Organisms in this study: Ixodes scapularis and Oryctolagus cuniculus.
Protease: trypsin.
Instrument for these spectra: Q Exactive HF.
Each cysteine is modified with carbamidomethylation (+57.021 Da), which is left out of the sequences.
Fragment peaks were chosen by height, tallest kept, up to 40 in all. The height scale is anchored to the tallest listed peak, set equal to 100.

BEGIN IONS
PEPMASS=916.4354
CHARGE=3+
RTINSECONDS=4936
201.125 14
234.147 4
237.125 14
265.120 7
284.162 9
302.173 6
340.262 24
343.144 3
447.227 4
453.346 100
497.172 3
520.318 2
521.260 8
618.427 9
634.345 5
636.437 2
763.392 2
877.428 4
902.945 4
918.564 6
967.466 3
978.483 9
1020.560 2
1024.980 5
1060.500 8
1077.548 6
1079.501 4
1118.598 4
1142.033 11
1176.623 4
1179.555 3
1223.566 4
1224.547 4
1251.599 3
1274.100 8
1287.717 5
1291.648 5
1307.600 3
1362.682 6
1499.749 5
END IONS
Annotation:
m/z 201.125: b2
m/z 234.147: y2
m/z 237.125: int(TY-CO)
m/z 265.120: int(TY)
m/z 284.162: b3-H2O
m/z 302.173: b3
m/z 447.227: b4-H2O
m/z 521.260: y5
m/z 634.345: y6
m/z 763.392: y7
m/z 877.428: y8
m/z 902.945: y17(2+)
m/z 967.466: y18(2+)
m/z 978.483: y9
m/z 1024.980: y19(2+)
m/z 1060.500: y20(2+)
m/z 1077.548: y10
m/z 1142.033: y21(2+)
m/z 1176.623: y11
m/z 1223.566: y22(2+)
m/z 1274.100: y23(2+)
m/z 1291.648: y12
m/z 1362.682: y13
m/z 1499.749: y14
Call: TVTYYADETGFHADVVTNELGTESK - confident, 99%
Formula: C120H179N29O45; Calculated monoisotopic mass: 2746.2610 Da; Intensity explained: 47%; Backbone bonds with an ion: 18 of 24; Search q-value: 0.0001; Taxon: Ixodes scapularis; Neutral mass: 2746.284 Da; Order not fixed by the main ion series: T1-V2, T9-F11, G21-E23, S24-K25